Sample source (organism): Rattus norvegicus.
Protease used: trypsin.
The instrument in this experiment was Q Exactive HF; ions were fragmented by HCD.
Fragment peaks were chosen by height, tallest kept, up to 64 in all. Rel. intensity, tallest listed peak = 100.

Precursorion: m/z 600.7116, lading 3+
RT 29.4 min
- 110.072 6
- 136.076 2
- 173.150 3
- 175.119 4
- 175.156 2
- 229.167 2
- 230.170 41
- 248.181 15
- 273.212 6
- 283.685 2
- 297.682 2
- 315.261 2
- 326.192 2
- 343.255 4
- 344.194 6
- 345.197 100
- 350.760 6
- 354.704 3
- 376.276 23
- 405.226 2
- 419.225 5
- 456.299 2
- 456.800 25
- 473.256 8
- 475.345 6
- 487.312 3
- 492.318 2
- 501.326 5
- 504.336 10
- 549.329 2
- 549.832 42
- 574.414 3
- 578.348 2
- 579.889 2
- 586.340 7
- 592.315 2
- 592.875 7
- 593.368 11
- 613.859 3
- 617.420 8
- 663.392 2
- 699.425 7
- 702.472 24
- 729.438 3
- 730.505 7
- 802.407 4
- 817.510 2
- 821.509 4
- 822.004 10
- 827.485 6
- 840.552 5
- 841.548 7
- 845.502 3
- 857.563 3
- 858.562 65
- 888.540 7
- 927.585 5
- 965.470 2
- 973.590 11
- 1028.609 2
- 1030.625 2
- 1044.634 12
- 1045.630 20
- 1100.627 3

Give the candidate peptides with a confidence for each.
[TMT6plex]-IK[TMT6plex]PDAN[Deamidated]GAVVK[TMT6plex]
Estimated probability: 0.99
Also possible: -

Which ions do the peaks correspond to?
intact tag at 230.17, a1 at 315.26, b1 at 343.26, b2++ at 350.76, y1 at 376.28, b4++ at 456.80, y2 at 475.35, b5++ at 492.32, b6++ at 549.83, y3 at 574.41, b7++ at 578.35, b8++ at 613.86, b9++ at 663.39, y5 at 702.47, y10++ at 729.44, y7 at 888.54

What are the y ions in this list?
y1, y2, y3, y5, y7 and y10.

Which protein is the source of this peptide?
RNA helicase (Ddx19b, A0A8I6GAE6), residues 43 to 53.

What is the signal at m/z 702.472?
You are looking at y5 at m/z 702.472, which corresponds to the last 5 residues (GAVVK), charge 1+.